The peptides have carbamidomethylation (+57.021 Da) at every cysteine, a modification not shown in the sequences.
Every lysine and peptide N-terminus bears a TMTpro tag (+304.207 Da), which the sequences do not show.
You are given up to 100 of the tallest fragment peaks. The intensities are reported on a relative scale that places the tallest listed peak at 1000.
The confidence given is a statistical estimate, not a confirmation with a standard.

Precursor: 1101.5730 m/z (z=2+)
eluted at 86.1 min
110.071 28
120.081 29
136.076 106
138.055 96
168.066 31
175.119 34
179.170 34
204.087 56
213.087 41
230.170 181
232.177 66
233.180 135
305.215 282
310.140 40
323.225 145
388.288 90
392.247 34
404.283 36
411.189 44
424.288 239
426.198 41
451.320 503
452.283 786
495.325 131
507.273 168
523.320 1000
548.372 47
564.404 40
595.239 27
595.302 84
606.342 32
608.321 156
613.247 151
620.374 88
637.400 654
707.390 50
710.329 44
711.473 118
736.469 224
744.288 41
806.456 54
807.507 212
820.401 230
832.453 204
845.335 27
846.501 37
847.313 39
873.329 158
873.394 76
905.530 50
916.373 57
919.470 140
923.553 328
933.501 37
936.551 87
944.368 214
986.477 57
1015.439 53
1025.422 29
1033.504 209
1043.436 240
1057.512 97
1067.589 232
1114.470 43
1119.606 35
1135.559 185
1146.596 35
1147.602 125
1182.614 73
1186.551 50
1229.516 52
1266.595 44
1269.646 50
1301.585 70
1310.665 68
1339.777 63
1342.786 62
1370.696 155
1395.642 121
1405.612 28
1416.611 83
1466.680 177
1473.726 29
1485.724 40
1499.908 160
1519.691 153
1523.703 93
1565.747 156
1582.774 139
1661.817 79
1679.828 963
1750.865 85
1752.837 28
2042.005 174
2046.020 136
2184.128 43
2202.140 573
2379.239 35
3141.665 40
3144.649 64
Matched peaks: 451.320 [y1 +K]; 637.400 [y2 +W]; 736.469 [y3 +V]; 807.507 [y4 +A]; 936.551 [y5 +E]; 1067.589 [y6 +M]; 1182.614 [y7 +D]; 1269.646 [y8 +S]; 1370.696 [y9 +T]; 1485.724 [y10 +D]; 1582.774 [y11 +P]; 1679.828 [y12 +P]; 1750.865 [y13 +A]; 452.283 [b1 +F]; 523.320 [b2 +A]; 620.374 [b3 +P]; 832.453 [b5 +PD]; 933.501 [b6 +T]; 1135.559 [b8 +SD]; 1266.595 [b9 +M]; 1395.642 [b10 +E]; 1466.680 [b11 +A]; 1565.747 [b12 +V]; 1661.817 [y12-H2O]; 424.288 [a1]; 495.325 [a2]; 2202.140 [precursor]; 213.087 [int(PD)]; 310.140 [int(PPD)]; 411.189 [int(PPDT)]; 613.247 [int(PPDTSD)]; 120.081 [imm(F)]; 305.215 [whole tag]
Best candidate: FAPPDTSDMEAVWK
Match confidence: 99%
Elemental formula: C88[13C]14H154N18[15N]4O29S; Theoretical neutral mass: 2201.1324 Da; Bond coverage: 13 of 13; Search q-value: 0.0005; Protein: Vesicle-associated membrane protein-associated protein B (Vapb, Q9Z269); Species: Rattus norvegicus; Observed mass: 2201.131 Da; Specificity: one end was not made by the enzyme; Order not fixed by the main ion series: none

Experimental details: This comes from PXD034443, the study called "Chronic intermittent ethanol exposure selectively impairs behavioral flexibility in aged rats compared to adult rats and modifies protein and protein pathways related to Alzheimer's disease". Sample origin: Rattus norvegicus. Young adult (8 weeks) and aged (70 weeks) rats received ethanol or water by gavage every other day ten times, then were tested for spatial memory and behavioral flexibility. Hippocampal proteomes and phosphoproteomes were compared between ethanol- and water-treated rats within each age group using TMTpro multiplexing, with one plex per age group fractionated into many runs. The sample: material: hippocampus; time: aged (70 weeks old at start); tmt mix: ethanol gavage and water gavage rats; fraction: 3. Proteins were digested with trypsin. Mass spectrometer used: Q Exactive HF.